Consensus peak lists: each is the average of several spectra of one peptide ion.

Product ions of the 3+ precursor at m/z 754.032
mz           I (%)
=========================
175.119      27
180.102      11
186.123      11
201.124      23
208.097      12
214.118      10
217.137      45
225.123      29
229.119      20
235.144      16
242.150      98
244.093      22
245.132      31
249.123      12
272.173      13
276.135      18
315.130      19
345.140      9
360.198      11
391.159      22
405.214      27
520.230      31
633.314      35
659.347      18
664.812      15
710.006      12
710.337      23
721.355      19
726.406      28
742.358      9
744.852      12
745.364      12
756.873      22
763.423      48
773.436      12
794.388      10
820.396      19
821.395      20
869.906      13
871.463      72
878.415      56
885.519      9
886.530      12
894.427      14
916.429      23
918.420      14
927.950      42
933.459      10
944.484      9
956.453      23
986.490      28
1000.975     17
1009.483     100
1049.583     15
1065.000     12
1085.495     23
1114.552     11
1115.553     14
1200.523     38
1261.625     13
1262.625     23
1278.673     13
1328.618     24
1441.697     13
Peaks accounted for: {"y1": 175.119, "y3": 360.198, "y4": 520.230, "y5": 633.314, "y7": 956.453, "y8": 1085.495, "y9": 1200.523, "y10": 1328.618, "y10(2+)": 664.812, "y12(2+)": 756.873, "y13(2+)": 821.395, "b2": 242.150, "b3": 405.214, "b12": 1441.697, "b12(2+)": 721.355, "y14-H2O(2+)": 869.906, "y16-H2O(2+)": 1000.975, "y17-H2O(2+)": 1065.000, "b2-NH3": 225.123}
Candidate peptides: {"LQYVN[Deamidated]EALKDEHWIC[Carbamidomethyl]GQR": "99%"}
Modifications: deamidation on N5 and carbamidomethylation on C15 | Chemical formula: C99H150N28O31S | Matched intensity: 34% | Backbone bonds with an ion: 13 of 17 | Protein: Glutathione S-transferase GstA (gstA, P0A9D2) | Position in protein: 133-150 | Species: Escherichia coli

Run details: Sample origin: Escherichia coli. For these spectra the fragmentation method was HCD.